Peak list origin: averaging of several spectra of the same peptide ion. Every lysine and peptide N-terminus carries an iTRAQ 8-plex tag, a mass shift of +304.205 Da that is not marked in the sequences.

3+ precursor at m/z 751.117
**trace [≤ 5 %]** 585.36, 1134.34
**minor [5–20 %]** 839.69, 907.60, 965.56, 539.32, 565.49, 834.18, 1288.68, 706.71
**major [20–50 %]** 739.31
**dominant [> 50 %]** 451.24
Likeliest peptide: VGTLDSLLALGDDLLK (uncertain)
Fragment matches:
451.24  y1
539.32  y7(2+)
907.60  y5

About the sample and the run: Sample origin: Arabidopsis thaliana. Fragmentation was done with CID. MS2 resolution: low (0.5 m/z tolerance).